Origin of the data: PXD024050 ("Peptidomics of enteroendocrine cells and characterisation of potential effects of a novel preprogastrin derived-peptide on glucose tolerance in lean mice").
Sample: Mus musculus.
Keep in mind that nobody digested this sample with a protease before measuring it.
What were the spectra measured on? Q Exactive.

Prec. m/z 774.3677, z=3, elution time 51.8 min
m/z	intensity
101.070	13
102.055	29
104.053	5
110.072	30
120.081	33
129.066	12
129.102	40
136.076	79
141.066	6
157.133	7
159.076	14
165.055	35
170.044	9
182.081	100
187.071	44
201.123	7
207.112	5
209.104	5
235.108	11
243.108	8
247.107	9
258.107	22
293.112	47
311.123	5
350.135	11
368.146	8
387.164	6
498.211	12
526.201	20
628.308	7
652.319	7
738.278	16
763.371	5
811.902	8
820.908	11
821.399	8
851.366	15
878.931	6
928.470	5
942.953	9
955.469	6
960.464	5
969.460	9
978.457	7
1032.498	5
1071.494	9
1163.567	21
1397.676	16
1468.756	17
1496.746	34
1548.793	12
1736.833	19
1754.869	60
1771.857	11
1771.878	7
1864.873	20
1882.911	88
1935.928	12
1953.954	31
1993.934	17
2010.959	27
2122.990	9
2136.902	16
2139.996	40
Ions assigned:
182.081 y1
1882.911 b17
136.076 immonium Y
1754.869 b16
293.112 y2-18
187.071 internal GE
2139.996 b20
1496.746 b13
120.081 immonium F
1953.954 b18
110.072 immonium H
102.055 immonium E
2010.959 b19
258.107 internal AGE
1163.567 b10
1864.873 b17-18
526.201 b4
1736.833 b16-18
1993.934 b19-17
1468.756 a13
738.278 b6
1397.676 b12
851.366 b7
159.076 internal GE-28
101.070 immonium Q
498.211 a4
129.066 internal AG
1935.928 b18-18
350.135 y3-18
820.908 b15^2
235.108 internal SF
2122.990 b20-17
1071.494 y10
368.146 y3
243.108 internal NQ
811.902 b15-18^2
201.123 internal IS
387.164 internal GSNQ
207.112 internal SF-28
1032.498 b9-18
311.123 y2
Leading candidate: IC[+57.0215]DHPDIKAISFVGSNQAGEY
P(correct): 99%
Not ruled out: none
Modifications: carbamidomethylation on C2
Chemical formula: C101H153N27O34S
Calculated monoisotopic mass: 2320.0794 Da
Matched intensity: 81%
Cleavages seen: 13 of 20
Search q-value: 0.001
Order not fixed by the main ion series: I1-H4, P5-D6, K8-I10, G14-S15